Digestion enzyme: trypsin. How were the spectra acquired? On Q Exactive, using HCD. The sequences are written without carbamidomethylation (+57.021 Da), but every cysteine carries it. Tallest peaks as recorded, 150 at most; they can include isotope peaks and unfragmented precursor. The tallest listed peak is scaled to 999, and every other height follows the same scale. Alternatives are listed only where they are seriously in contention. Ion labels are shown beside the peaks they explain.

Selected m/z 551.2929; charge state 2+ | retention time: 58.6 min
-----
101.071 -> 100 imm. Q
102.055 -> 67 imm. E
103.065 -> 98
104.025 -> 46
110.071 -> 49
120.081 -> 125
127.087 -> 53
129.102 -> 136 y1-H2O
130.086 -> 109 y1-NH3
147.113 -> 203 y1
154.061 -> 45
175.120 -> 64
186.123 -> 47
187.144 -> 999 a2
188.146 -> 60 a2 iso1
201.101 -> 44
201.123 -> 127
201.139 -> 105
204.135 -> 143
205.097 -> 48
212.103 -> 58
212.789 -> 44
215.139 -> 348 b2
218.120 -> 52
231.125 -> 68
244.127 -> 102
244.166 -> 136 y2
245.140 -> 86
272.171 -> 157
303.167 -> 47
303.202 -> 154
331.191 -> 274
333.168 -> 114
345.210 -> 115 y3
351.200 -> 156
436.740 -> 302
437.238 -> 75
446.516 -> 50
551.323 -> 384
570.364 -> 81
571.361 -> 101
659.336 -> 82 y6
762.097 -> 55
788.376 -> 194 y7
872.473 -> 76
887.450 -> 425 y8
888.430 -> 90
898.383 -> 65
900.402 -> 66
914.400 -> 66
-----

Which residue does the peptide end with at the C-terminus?
The residue is lysine (K).

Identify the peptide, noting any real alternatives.
  TLVEDQATPK (0.99)

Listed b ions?
b2.

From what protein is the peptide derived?
Tudor domain-containing protein (LOC112291746, A0A7I4AQD9), residues 353 to 362.

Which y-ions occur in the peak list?
y1, y2, y3, y6, y7 and y8.